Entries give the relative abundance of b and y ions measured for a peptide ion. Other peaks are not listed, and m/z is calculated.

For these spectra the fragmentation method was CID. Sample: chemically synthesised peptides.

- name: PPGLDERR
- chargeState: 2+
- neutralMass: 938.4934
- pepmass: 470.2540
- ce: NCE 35
Mass  Intensity  label
175.119  0.31  y1
195.113  0.02  b2
252.134  0.01  b3
288.148  0.01  y4++
331.220  0.33  y2
344.690  0.01  y5++
365.218  0.06  b4
373.201  0.56  y6++
383.198  0.13  b7++
421.728  1.00  y7++
460.263  0.31  y3
480.245  0.40  b5
575.290  0.03  y4
609.288  0.32  b6
688.374  0.01  y5
745.395  0.05  y6
765.389  0.32  b7
842.448  0.03  y7
$$$$

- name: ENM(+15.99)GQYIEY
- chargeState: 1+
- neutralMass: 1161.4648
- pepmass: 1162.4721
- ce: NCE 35
Mass  Intensity  label
391.128  0.01  b3
424.208  0.01  y3
448.150  0.01  b4
576.208  0.13  b5
587.271  0.03  y4
715.330  0.03  y5
739.272  0.30  b6
772.351  0.07  y6
852.356  0.87  b7
919.387  0.18  y7
981.398  1.00  b8
1033.430  0.02  y8
$$$$

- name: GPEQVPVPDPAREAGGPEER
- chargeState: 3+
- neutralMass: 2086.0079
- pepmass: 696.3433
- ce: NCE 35
Mass  Intensity  label
284.124  0.03  b3
294.143  0.01  y5++
304.162  0.01  y2
358.172  0.01  y7++
412.183  0.02  b4
500.744  0.01  y9++
511.251  0.13  b5
530.257  0.01  y4
536.263  0.01  y10++
584.789  0.19  y11++
587.278  0.01  y5
608.304  0.01  b6
622.325  0.01  b12++
642.302  0.01  y12++
644.300  0.01  y6
686.846  0.01  b13++
690.829  0.01  y13++
707.372  0.01  b7
715.337  0.01  y7
722.365  0.01  b14++
740.363  0.01  y14++
750.876  0.01  b15++
788.889  1.00  y15++
804.425  0.01  b8
838.424  0.09  y16++
844.380  0.01  y8
892.434  0.01  b18++
902.453  0.03  y17++
919.452  0.03  b9
956.955  0.01  b19++
966.974  0.01  y18++
1016.505  0.01  b10
1168.571  0.01  y11
1372.686  0.01  b13
1500.744  0.01  b15
$$$$

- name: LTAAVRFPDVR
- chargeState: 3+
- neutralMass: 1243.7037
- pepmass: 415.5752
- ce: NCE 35
Mass  Intensity  label
175.119  0.01  y1
215.139  0.13  b2
243.637  0.01  y4++
274.187  0.19  y2
286.176  0.01  b3
306.695  0.01  b6++
317.171  0.01  y5++
357.213  0.01  b4
380.229  0.01  b7++
389.214  0.02  y3
395.222  0.02  y6++
428.756  0.01  b8++
444.756  0.04  y7++
456.282  0.01  b5
480.275  0.10  y8++
486.267  0.07  y4
486.269  0.07  b9++
515.793  1.00  y9++
535.803  0.01  b10++
566.317  0.12  y10++
612.383  0.01  b6
633.336  0.01  y5
759.451  0.01  b7
$$$$

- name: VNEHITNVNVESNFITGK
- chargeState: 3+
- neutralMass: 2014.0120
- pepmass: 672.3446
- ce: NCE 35
Mass  Intensity  label
204.134  0.04  y2
214.119  0.03  b2
240.614  0.01  b4++
283.171  0.01  y5++
297.156  0.01  b5++
305.182  0.21  y3
340.192  0.01  y6++
343.161  0.03  b3
383.708  0.01  y7++
404.701  0.04  b7++
418.266  0.11  y4
448.230  0.04  y8++
454.235  0.12  b8++
480.220  0.04  b4
497.764  0.15  y9++
511.257  0.64  b9++
554.785  0.12  y10++
560.791  0.55  b10++
565.334  0.11  y5
593.304  0.06  b5
604.320  0.07  y11++
625.312  0.20  b11++
661.341  0.26  y12++
679.377  0.10  y6
694.352  0.06  b6
711.865  0.04  y13++
725.850  0.05  b13++
766.409  0.57  y7
768.407  0.07  y14++
799.384  0.16  b14++
808.395  0.12  b7
836.936  0.01  y15++
855.926  0.36  b15++
895.452  1.00  y8
901.458  0.04  y16++
906.450  0.23  b16++
907.463  0.34  b8
934.961  0.04  b17++
958.479  0.01  y17++
994.520  0.24  y9
1021.506  0.19  b9
1108.563  0.13  y10
1120.575  0.07  b10
1207.632  0.01  y11
1249.617  0.01  b11
1336.649  0.01  b12
$$$$

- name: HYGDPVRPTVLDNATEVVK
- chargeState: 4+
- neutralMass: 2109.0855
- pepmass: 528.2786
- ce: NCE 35
Mass  Intensity  label
173.128  0.01  y3++
237.093  0.01  b4++
237.650  0.01  y4++
246.181  0.03  y2
288.174  0.03  y5++
301.130  0.01  b2
308.156  0.01  b8+++
323.692  0.03  y6++
335.153  0.01  b6++
341.838  0.01  b9+++
345.250  0.03  y3
358.151  0.01  b3
374.861  0.01  b10+++
380.714  0.15  y7++
412.556  0.09  b11+++
413.204  0.11  b7++
438.227  0.11  y8++
450.898  0.04  b12+++
461.730  0.01  b8++
473.178  0.09  b4
474.292  0.18  y4
481.272  0.01  y13+++
488.913  0.10  b13+++
494.769  0.06  y9++
512.592  0.68  b14+++
514.295  0.03  y14+++
544.303  0.01  y10++
546.646  0.07  y15+++
561.788  1.00  b10++
570.231  0.01  b5
575.340  0.47  y5
584.988  0.04  y16+++
589.288  0.02  b16+++
618.330  0.47  b11++
622.311  0.07  b17+++
643.354  0.02  y12++
646.377  0.13  y6
655.334  0.11  b18+++
658.349  0.01  y18+++
669.299  0.01  b6
675.844  0.42  b12++
721.404  0.01  y13++
732.865  0.30  b13++
760.420  0.08  y7
768.384  0.06  b14++
819.465  0.01  y15++
825.400  0.01  b7
875.447  0.05  y8
883.429  0.02  b16++
905.489  0.01  y17++
922.453  0.01  b8
932.963  0.02  b17++
982.497  0.01  b18++
988.531  0.01  y9
$$$$

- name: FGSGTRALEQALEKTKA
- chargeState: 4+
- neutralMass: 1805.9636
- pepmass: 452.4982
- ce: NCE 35
Mass  Intensity  label
160.102  0.01  y3++
192.783  0.01  y5+++
205.097  1.00  b2
218.150  0.05  y2
224.150  0.06  y4++
230.478  0.09  y6+++
254.157  0.01  y7+++
288.671  0.03  y5++
292.129  0.14  b3
303.653  0.03  b6++
319.198  0.15  y3
339.172  0.08  b7++
345.213  0.30  y6++
349.151  0.07  b4
377.552  0.13  y10+++
380.732  0.27  y7++
395.714  0.06  b8++
447.293  0.01  y4
450.198  0.01  b5
460.235  0.07  b9++
486.947  0.64  y13+++
496.932  0.03  b14+++
530.614  0.38  b15+++
553.972  0.32  y16+++
559.783  0.26  b11++
565.824  0.19  y10++
573.313  0.62  b16+++
576.335  0.85  y5
601.343  0.19  y11++
606.299  0.02  b6
616.325  0.03  b12++
677.337  0.02  b7
679.394  0.02  y12++
680.846  0.03  b13++
689.419  0.51  y6
729.917  0.01  y13++
758.428  0.09  y14++
760.456  0.23  y7
790.421  0.04  b8
795.418  0.06  b15++
830.455  0.01  y16++
859.465  0.01  b16++
888.515  0.03  y8
919.463  0.01  b9
1017.557  0.01  y9
1047.522  0.01  b10
1118.559  0.01  b11
1231.643  0.01  b12
1360.686  0.01  b13
$$$$

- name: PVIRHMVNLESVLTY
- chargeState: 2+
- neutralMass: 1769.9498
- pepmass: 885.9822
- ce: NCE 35
Mass  Intensity  label
283.129  0.01  y2
310.213  0.01  b3
396.213  0.02  y3
417.244  0.01  b7++
466.314  0.03  b4
474.266  0.04  b8++
495.281  0.01  y4
530.808  0.05  b9++
582.313  0.02  y5
595.329  0.23  b10++
603.373  0.03  b5
638.845  0.34  b11++
653.329  0.02  y11++
688.379  0.41  b12++
711.356  0.03  y6
731.380  0.04  y12++
734.413  0.07  b6
744.921  1.00  b13++
787.922  0.03  y13++
795.445  0.69  b14++
824.440  0.01  y7
833.481  0.15  b7
837.456  0.01  y14++
938.483  0.01  y8
947.524  0.05  b8
1037.551  0.01  y9
1060.608  0.11  b9
1168.592  0.01  y10
1189.651  0.17  b10
1276.683  0.04  b11
1305.651  0.01  y11
1375.751  0.14  b12
1461.752  0.01  y12
1488.836  0.03  b13
1574.836  0.01  y13
$$$$

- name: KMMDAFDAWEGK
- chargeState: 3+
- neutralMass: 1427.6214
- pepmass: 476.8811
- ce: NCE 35
Mass  Intensity  label
147.113  0.03  y1
167.092  0.01  y3++
196.095  0.01  b3++
204.134  0.10  y2
260.132  0.10  y4++
260.143  0.10  b2
289.127  0.07  b5++
295.650  0.21  y5++
333.177  0.19  y3
353.164  0.42  y6++
362.661  0.34  b6++
391.183  0.13  b3
420.175  0.58  b7++
426.698  0.34  y7++
455.694  0.81  b8++
462.217  0.15  y8++
506.210  0.07  b4
519.256  0.70  y4
548.733  0.12  b9++
577.247  1.00  b5
585.250  0.04  y10++
590.293  0.46  y5
613.254  0.21  b10++
641.765  0.06  b11++
650.770  0.07  y11++
705.320  0.65  y6
724.316  0.44  b6
839.343  0.20  b7
852.389  0.02  y7
910.380  0.04  b8
923.426  0.01  y8
1038.453  0.01  y9
1096.459  0.01  b9
$$$$

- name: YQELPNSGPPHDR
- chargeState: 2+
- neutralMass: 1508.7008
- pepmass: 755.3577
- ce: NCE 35
Mass  Intensity  label
290.146  0.01  y2
292.129  0.13  b2
383.186  0.01  y7++
421.172  0.18  b3
427.205  0.01  y3
440.207  0.01  y8++
488.733  0.04  y9++
524.258  0.03  y4
534.256  0.14  b4
545.275  0.06  y10++
609.797  0.07  y11++
621.310  0.14  y5
631.309  0.01  b5
668.302  0.01  b12++
678.332  0.23  y6
765.364  0.06  y7
832.384  0.04  b7
879.407  0.03  y8
889.405  0.04  b8
976.460  1.00  y9
986.458  0.01  b9
1083.510  0.01  b10
1089.544  0.13  y10
1218.586  0.14  y11
1220.569  0.02  b11
1335.596  0.04  b12
1346.645  0.01  y12
$$$$

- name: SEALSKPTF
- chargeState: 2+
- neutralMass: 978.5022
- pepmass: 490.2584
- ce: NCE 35
Mass  Intensity  label
166.086  0.08  y1
217.082  0.58  b2
267.134  0.03  y2
288.119  0.55  b3
290.160  0.01  y5++
308.669  0.01  b6++
357.195  0.03  b7++
364.187  0.32  y3
382.221  0.03  y7++
401.203  0.40  b4
407.719  0.03  b8++
446.742  0.01  y8++
579.314  0.99  y5
616.330  0.15  b6
692.398  0.43  y6
713.383  0.01  b7
763.435  1.00  y7
814.430  0.17  b8
892.477  0.01  y8
$$$$

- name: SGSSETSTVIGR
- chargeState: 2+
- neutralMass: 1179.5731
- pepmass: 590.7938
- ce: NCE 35
Mass  Intensity  label
175.119  0.07  y1
232.093  0.56  b3
232.140  0.56  y2
319.125  0.04  b4
345.224  0.74  y3
367.214  0.02  y7++
431.735  0.05  y8++
444.293  0.61  y4
448.167  0.22  b5
475.251  0.08  y9++
518.767  0.23  y10++
545.341  0.73  y5
547.278  0.09  y11++
549.215  0.24  b6
632.373  0.60  y6
636.247  0.13  b7
733.420  1.00  y7
737.295  0.15  b8
836.363  0.29  b9
862.463  0.31  y8
949.447  0.58  b10
949.495  0.58  y9
1006.469  0.07  b11
1036.527  0.04  y10
1093.548  0.01  y11
$$$$

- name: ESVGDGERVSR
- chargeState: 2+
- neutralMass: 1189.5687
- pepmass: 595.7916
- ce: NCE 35
Mass  Intensity  label
175.119  0.03  y1
217.082  0.01  b2
262.151  0.03  y2
316.150  0.01  b3
323.685  0.01  y5++
352.196  1.00  y6++
361.219  0.07  y3
373.172  0.01  b4
409.709  0.01  y7++
415.686  0.01  b8++
438.220  0.03  y8++
465.220  0.01  b9++
487.754  0.08  y9++
488.199  0.08  b5
517.320  0.07  y4
531.270  0.35  y10++
545.220  0.02  b6
646.363  0.01  y5
674.263  0.01  b7
703.385  0.09  y6
818.411  0.01  y7
830.364  0.01  b8
875.433  0.01  y8
929.432  0.01  b9
974.501  0.02  y9
1016.464  0.05  b10
$$$$